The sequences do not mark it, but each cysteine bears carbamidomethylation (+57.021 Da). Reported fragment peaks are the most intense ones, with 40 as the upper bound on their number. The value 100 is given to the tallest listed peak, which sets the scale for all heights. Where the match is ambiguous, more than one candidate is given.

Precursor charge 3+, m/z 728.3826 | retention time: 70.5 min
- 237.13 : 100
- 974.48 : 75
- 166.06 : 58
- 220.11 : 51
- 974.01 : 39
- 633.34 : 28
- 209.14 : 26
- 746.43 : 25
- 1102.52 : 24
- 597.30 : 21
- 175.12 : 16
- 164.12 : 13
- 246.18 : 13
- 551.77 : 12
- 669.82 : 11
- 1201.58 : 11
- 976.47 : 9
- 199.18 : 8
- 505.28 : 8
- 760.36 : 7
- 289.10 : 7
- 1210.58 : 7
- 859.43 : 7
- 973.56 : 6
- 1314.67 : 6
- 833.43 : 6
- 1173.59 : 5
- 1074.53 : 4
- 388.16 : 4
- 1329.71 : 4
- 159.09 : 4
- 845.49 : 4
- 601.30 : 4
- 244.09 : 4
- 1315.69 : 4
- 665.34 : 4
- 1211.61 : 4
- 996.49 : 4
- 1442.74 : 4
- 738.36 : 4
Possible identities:
* VHPDRLDYVDQVLGACVVK | confident
Modified residues: only the fixed ones
Error: +2.5 ppm
Intensity explained: 49%
Cleavages seen: 9 of 18
Order not fixed by the main ion series: V1-H2, P3-D7, V9-D10, G14-A15, C16-V17, V18-K19
Assigned peaks:
- 237.13 : 100 <b2>
- 974.48 : 75 <?>
- 166.06 : 58 <?>
- 220.11 : 51 <?>
- 974.01 : 39 <y17^2>
- 633.34 : 28 <y6>
- 209.14 : 26 <a2>
- 746.43 : 25 <y7>
- 1102.52 : 24 <?>
- 597.30 : 21 <int(PDRLD)>
- 175.12 : 16 <?>
- 164.12 : 13 <?>
- 246.18 : 13 <y2>
- 551.77 : 12 <?>
- 669.82 : 11 <b11^2>
- 1201.58 : 11 <?>
- 976.47 : 9 <?>
- 199.18 : 8 <?>
- 505.28 : 8 <y4>
- 760.36 : 7 <int(PDRLDY)>
- 289.10 : 7 <int(GAC)>
- 1210.58 : 7 <b10>
- 859.43 : 7 <?>
- 973.56 : 6 <y9>
- 1314.67 : 6 <?>
- 833.43 : 6 <b7>
- 1173.59 : 5 <?>
- 1074.53 : 4 <?>
- 388.16 : 4 <?>
- 1329.71 : 4 <?>
- 159.09 : 4 <?>
- 845.49 : 4 <y8>
- 601.30 : 4 <?>
- 244.09 : 4 <int(DQ)>
- 1315.69 : 4 <?>
- 665.34 : 4 <?>
- 1211.61 : 4 <?>
- 996.49 : 4 <b8>
- 1442.74 : 4 <?>
- 738.36 : 4 <?>

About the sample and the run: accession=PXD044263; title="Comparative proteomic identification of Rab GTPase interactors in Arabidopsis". The sample comes from Arabidopsis thaliana. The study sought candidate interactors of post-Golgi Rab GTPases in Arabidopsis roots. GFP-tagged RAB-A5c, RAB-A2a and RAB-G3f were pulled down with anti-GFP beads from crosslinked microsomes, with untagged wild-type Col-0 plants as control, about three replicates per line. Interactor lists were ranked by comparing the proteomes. Recorded for this sample: strain: Col-0; material: roots; treatment: naphthyl acetic acid; dose: 5 µM; time: 3 days after treatment (17 days growth); medium: 0.3x Murashige and Skoog, 1% sucrose, liquid; extract: anti-GFP co-immunoprecipitation of crosslinked microsomes. Proteolytic enzyme: trypsin. Source instrument: Q Exactive.